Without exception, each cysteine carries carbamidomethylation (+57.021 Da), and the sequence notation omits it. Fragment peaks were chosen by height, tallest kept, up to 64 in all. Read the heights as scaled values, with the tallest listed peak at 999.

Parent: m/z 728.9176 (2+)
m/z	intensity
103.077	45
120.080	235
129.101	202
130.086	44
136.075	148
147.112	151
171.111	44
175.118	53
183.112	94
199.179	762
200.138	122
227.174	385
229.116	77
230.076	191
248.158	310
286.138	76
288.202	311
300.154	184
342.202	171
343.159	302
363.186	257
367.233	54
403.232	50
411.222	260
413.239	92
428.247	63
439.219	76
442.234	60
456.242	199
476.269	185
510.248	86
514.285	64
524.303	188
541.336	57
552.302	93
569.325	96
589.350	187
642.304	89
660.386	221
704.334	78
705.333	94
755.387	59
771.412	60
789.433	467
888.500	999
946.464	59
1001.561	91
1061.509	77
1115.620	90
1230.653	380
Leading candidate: LLDNIVEALLDTK [firm]
PTMs: none
Molecular formula: C65H113N15O22
Calculated mass: 1455.8185 Da
Precursor error: +1.5 ppm
From protein: Exportin-1, putative (PBANKA_0401500, A0A509AF90)
Species: Plasmodium berghei
Measured neutral mass: 1455.821 Da
Peak annotations: 147.112 y1 | 248.158 y2 | 363.186 y3 | 476.269 y4 | 589.350 y5 | 660.386 y6 | 789.433 y7 | 888.500 y8 | 1115.620 y10 | 1230.653 y11 | 227.174 b2 | 342.202 b3 | 456.242 b4 | 569.325 b5 | 129.101 y1-18 | 130.086 y1-17 | 771.412 y7-18 | 439.219 b4-17 | 552.302 b5-17 | 199.179 a2 | 428.247 a4 | 229.116 internal LD | 230.076 internal DN | 300.154 internal VEA | 343.159 internal LDN | 413.239 internal IVEA

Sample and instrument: Peptides were produced with trypsin as the protease. The spectra were recorded on Q Exactive Plus.